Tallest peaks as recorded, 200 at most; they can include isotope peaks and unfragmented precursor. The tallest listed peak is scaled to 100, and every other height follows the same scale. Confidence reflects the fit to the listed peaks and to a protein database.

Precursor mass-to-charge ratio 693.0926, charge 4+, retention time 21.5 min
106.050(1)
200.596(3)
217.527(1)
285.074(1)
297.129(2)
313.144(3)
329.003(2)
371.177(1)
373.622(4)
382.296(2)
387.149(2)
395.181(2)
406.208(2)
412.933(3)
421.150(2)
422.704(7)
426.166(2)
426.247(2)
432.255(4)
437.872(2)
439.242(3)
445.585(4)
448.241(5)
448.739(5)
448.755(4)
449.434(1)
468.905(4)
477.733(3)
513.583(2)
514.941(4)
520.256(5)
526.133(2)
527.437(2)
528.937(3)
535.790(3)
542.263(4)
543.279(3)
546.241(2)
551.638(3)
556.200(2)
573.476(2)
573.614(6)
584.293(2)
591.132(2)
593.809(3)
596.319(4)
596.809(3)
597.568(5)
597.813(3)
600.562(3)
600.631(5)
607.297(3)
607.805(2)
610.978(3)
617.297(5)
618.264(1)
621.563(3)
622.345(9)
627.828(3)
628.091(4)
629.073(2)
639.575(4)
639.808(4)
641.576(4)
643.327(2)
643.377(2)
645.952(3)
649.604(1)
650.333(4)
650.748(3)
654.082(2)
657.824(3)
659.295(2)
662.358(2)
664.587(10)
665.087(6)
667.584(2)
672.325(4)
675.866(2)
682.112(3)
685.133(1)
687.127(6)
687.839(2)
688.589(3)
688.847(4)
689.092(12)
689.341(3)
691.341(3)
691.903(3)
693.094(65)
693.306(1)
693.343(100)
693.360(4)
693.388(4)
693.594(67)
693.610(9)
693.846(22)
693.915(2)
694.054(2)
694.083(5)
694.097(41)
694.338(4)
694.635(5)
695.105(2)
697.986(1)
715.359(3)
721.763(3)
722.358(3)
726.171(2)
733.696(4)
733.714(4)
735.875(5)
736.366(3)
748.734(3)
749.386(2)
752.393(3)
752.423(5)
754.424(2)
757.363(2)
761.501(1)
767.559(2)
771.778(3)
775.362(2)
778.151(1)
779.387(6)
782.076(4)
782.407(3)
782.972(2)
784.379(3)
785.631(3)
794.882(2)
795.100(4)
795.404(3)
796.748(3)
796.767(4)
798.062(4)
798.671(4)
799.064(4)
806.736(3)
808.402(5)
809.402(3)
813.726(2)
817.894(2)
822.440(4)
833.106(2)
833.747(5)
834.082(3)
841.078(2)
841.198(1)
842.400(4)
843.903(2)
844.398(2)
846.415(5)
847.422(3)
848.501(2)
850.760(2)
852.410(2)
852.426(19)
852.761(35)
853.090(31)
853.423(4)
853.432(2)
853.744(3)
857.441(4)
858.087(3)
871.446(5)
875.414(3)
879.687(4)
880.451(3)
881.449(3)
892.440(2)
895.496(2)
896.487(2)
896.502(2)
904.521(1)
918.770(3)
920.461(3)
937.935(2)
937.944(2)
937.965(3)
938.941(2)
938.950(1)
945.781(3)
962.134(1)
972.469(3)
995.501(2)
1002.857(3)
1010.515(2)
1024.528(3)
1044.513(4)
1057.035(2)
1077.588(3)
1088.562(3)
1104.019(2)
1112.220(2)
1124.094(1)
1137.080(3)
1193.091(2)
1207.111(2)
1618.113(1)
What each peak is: 426.166 -> y3 +MFE, 895.496 -> y7, 448.241 -> y7(2+), 1024.528 -> y8 +E, 852.426 -> y21(3+), 639.575 -> y21(4+), 387.149 -> b4, 857.441 -> b7 +WRK, 607.297 -> b10(2+) +NIE, 735.875 -> b12(2+) +EK, 779.387 -> b13(2+) +S, 937.944 -> b16(2+) +GME, 1044.513 -> b18(2+) +GR, 782.076 -> b20(3+) +KK, 439.242 -> y7-H2O(2+), 477.733 -> b8-NH3(2+), 688.589 -> p-H2O(4+), 688.847 -> p-NH3(4+), 693.094 -> p(4+), 448.739 -> y7(2+) 13C, 607.805 -> b10(2+) 13C, 693.343 -> p(4+) 13C, 693.594 -> p(4+) 13C2, 693.846 -> p(4+) 13C3, 782.407 -> b20(3+) 13C, 852.761 -> y21(3+) 13C, 853.090 -> y21(3+) 13C2, 853.423 -> y21(3+) 13C3, 853.432 -> y21(3+) 13C3, 896.502 -> y7 13C
Top candidate: DVGDWRKNIEEKSGMEGRKKMFE (90%)
Modifications: none; Matched intensity: 43%; From protein: Troponin I, fast skeletal muscle (Tnni2, P13412); Precursor neutral mass: 2768.341 Da; Residues whose order the peaks leave open: D1-V2, G3-D4, W5-K7, N8-E10, E11-K12, G14-M15, G17-R18, M21-E23

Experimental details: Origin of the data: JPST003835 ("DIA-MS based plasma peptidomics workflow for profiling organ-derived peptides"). Origin (species): Mus musculus. The study builds a DIA-MS peptidomics workflow for mouse plasma, using organ-derived peptides to make empirical spectral libraries. Peptide extracts from plasma and eleven organs were acquired by DDA and DIA, used to build libraries, and then applied to plasma DIA data. Note that the peptides were measured with no protease digestion. For these measurements the instrument was timsTOF HT.